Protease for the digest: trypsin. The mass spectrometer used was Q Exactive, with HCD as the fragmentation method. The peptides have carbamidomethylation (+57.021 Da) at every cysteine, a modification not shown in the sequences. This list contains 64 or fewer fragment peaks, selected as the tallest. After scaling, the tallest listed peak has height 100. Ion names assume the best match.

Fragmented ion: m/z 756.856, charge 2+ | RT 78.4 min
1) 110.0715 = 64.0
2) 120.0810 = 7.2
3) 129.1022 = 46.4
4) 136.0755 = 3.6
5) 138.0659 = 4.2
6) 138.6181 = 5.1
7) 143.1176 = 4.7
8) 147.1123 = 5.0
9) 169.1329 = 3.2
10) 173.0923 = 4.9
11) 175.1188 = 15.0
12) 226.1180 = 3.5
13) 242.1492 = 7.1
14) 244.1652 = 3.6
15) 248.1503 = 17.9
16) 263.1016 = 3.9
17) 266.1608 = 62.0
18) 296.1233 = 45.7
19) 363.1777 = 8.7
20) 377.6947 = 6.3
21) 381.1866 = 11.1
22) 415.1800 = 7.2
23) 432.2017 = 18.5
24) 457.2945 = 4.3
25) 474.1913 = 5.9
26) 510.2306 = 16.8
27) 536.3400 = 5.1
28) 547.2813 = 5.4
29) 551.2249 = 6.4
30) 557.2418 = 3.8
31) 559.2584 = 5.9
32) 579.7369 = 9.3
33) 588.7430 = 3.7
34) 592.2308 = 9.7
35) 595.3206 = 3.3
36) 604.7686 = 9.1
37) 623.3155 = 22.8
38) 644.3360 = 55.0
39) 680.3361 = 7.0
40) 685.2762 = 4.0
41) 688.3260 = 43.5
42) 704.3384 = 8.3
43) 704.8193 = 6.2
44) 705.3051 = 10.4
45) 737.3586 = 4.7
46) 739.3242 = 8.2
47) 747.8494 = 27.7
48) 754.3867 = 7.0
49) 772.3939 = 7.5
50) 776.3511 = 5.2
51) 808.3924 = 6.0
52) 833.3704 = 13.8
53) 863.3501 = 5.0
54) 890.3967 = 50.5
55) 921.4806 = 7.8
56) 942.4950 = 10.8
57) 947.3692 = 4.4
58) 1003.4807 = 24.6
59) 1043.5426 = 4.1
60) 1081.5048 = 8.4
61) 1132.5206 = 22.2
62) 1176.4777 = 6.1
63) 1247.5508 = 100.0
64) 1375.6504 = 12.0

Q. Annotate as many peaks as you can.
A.
| m/z | ion |
|---|---|
| 175.1188 | y1 |
| 432.2017 | y3 |
| 592.2308 | y4 |
| 776.3511 | y6 |
| 833.3704 | y7 |
| 890.3967 | y8 |
| 1003.4807 | y9 |
| 1132.5206 | y10 |
| 1247.5508 | y11 |
| 1375.6504 | y12 |
| 688.3260 | y12++ |
| 266.1608 | b2 |
| 381.1866 | b3 |
| 510.2306 | b4 |
| 623.3155 | b5 |
| 680.3361 | b6 |
| 737.3586 | b7 |
| 808.3924 | b8 |
| 921.4806 | b9 |
| 1081.5048 | b10 |
| 415.1800 | y3-NH3 |
| 248.1503 | b2-H2O |
| 363.1777 | b3-H2O |
| 595.3206 | a5 |
| 747.8494 | prec-H2O++ |
| 242.1492 | internal GAL |
| 110.0715 | Imm-H |

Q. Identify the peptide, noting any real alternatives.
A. HKDELGGALCPCR
Estimated probability: 0.99
Lower-ranked matches: none found

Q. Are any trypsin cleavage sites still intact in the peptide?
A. No cut occurred after K2, so the count is 1.

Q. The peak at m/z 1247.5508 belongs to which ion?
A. The peak at m/z 1247.5508 is the ion y11, which here means the last 11 residues (DELGGALCPCR), charge 1+.

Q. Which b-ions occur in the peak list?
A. b2, b3, b4, b5, b6, b7, b8, b9 and b10.